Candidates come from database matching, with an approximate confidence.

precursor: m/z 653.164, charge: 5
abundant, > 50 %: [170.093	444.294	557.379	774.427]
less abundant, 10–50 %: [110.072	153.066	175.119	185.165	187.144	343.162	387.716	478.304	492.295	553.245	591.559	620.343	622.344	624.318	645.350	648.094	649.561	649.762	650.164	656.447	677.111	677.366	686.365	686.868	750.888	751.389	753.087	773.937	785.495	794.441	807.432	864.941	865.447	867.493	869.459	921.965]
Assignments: 175.119 -> y1+, 444.294 -> y4+, 557.379 -> y5+, 656.447 -> y6+, 785.495 -> y7+, 478.304 -> y9++, 794.441 -> y14++, 753.087 -> y21+++, 869.459 -> b23+++, 649.561 -> p-H2O^5, 649.762 -> p-NH3^5, 110.072 -> imm H
Call: [Acetyl]-QLTLEQLHAVEISAVHSRDHGLEVLGLVR
Reliability: 90%
Explained intensity: 38%
From protein: Tudor-interacting repair regulator protein (NUDT16L1, Q9BRJ7)
Location: 116-144
Organism: Homo sapiens
Measured neutral mass: 3260.784 Da

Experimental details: Species sampled: Homo sapiens. Cleavage enzyme: trypsin. Method used for fragmentation: HCD.